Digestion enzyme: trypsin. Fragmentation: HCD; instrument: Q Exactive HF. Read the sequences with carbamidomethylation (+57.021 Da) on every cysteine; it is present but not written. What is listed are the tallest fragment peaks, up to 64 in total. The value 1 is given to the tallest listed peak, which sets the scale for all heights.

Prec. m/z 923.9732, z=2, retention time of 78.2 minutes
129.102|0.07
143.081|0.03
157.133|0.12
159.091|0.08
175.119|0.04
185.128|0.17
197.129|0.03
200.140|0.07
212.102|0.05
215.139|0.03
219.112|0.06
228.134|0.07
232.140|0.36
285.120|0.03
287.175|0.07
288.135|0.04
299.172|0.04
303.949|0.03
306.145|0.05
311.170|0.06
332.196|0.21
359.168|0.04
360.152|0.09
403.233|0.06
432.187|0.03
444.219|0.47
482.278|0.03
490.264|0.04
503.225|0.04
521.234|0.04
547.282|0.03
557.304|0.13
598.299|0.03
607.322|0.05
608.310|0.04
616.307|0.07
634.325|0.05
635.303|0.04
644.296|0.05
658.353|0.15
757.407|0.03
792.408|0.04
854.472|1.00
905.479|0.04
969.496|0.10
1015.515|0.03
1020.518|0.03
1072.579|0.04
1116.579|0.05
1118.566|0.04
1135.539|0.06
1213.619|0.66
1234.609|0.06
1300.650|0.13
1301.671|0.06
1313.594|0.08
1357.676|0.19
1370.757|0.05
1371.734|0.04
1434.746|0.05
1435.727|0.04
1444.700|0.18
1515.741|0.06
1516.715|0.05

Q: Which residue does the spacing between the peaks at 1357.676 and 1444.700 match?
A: With a residue mass of 87.032, serine (S) matches the gap of 87.024.

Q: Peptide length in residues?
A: Number of residues: 18.

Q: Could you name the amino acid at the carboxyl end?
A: Arginine, i.e. R.

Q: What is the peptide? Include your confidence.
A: AIFASGSPFDPVTLPDGR [99%]

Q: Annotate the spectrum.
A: a2+ = 157.133, y1+ = 175.119, b2+ = 185.128, internal-PV = 197.129, internal-TL = 215.139, internal-FA = 219.112, y2+ = 232.140, internal-FAS-H2O = 288.135, internal-FAS = 306.145, b3+ = 332.196, b4+ = 403.233, y4+ = 444.219, b5+ = 490.264, b6+ = 547.282, y5+ = 557.304, b7-H2O+ = 616.307, b7+ = 634.325, y6+ = 658.353, y8+ = 854.472, y9+ = 969.496, y11+ = 1213.619, y12+ = 1300.650, y13+ = 1357.676, y14+ = 1444.700, y15+ = 1515.741
Looks chimeric with: LVWTLVDANVQTLSCK (2+, m/z 923.99): y5+ = 608.310, y9+ = 1020.518, y10+ = 1135.539, y11+ = 1234.609